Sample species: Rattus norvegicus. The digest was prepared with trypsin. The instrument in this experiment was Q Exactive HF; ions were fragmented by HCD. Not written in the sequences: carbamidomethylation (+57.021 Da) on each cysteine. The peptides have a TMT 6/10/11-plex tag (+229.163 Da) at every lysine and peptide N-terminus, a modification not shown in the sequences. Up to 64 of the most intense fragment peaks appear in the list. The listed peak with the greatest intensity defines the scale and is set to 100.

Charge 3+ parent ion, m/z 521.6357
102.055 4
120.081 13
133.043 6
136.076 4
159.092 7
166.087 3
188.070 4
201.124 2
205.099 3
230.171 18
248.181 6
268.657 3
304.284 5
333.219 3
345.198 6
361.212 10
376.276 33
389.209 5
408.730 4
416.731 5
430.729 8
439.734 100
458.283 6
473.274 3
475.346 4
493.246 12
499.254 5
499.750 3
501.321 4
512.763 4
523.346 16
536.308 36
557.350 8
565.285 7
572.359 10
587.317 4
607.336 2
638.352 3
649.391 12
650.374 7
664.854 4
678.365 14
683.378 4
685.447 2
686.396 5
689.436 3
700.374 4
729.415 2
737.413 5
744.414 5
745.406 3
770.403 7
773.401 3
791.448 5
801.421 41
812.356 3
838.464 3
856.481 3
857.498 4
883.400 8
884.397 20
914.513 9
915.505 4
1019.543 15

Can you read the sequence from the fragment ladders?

The precursor sits at m/z 521.6357 with charge 3+, so the neutral mass is 1561.885 Da.

y series | from C-terminus | start H2O + H+ (19.018):
y1 376.276: +357.258 = K(+229.16)
y2 536.308: +160.032 = C(+57.02)
y3 649.391: +113.083 = L/I
From the last y ion to the whole peptide (MH+): 913.50 = an unread stretch

b series, read from the N-terminus, starting from a proton (1.007):
b2 458.283: +457.276 = a gap, perhaps D + L/I, or E + V, or M + P, after taking off the terminal +229.16
b3 557.350: +99.067 = V
b4 686.396: +129.046 = E
b5 801.421: +115.025 = D
b6 914.513: +113.092 = L/I
End of the b ladder to MH+ - H2O: 630.37 = an unread stretch

Result: [gap 457.276]VEDLLCK, incomplete where a mass is shown. Leu and Ile weigh the same, so both are written L.

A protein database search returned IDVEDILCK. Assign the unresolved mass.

The gap of 457.276 is [TMT6plex]-ID, calculated 457.274.
Total: 1561.879 Da calculated, 1561.885 Da from the precursor.

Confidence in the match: 98%
Fragment ions: 801.421 -> b(5) | 536.308 -> y(2) | 376.276 -> y(1) | 230.171 -> intact tag | 649.391 -> y(3) | 914.513 -> b(6) | 557.350 -> b(3) | 133.043 -> immonium C(cam) | 458.283 -> b(2) | 686.396 -> b(4) | 102.055 -> immonium E | 268.657 -> y(2)(2+)